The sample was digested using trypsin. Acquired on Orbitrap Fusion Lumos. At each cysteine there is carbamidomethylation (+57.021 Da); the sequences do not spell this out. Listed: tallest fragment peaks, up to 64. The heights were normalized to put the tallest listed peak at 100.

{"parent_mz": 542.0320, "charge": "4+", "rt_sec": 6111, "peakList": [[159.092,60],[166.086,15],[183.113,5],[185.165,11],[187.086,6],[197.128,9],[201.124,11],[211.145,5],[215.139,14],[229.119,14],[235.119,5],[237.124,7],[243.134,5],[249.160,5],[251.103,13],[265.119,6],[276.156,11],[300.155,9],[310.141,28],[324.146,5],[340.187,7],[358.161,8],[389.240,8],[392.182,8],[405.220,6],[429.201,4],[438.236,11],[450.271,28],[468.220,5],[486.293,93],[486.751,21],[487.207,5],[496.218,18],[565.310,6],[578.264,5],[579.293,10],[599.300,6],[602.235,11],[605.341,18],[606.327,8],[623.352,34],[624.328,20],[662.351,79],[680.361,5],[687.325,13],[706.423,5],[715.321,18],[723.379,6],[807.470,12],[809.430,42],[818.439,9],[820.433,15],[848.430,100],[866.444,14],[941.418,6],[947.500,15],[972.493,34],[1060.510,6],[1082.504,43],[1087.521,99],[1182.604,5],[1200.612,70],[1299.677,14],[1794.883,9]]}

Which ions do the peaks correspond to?
276.156 (y2), 389.240 (y3), 486.293 (y4), 623.352 (y5), 809.430 (y6), 405.220 (y6(2+)), 972.493 (y7), 486.751 (y7(2+)), 1087.521 (y8), 1200.612 (y9), 1299.677 (y10), 1794.883 (y14), 243.134 (b2), 680.361 (b6), 866.444 (b7), 605.341 (y5-H2O), 606.327 (y5-NH3), 1182.604 (y9-H2O), 450.271 (b4-H2O), 662.351 (b6-H2O), 848.430 (b7-H2O), 947.500 (b8-H2O), 215.139 (a2), 201.124 (int(LD-CO)), 211.145 (int(PL)), 229.119 (int(LD)), 235.119 (int(HP)), 310.141 (int(PPD)), 324.146 (int(WH)), 340.187 (int(PLE)), 392.182 (int(LDY)), 438.236 (int(KPPD)), 487.207 (int(YWH)), 496.218 (int(PPDW)), 578.264 (int(LDYW)), 602.235 (int(DYWH)), 159.092 (W immonium)

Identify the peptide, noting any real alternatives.
EIKPPDWVLDYWHPLEK, probability 99%

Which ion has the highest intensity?
Assignment for m/z 848.430: b7-H2O, i.e. the first 7 residues (EIKPPDW), charge 1+ after loss of water.

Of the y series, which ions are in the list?
y2, y3, y4, y5, y6, y7, y8, y9, y10 and y14.

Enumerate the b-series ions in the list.
b2, b6 and b7.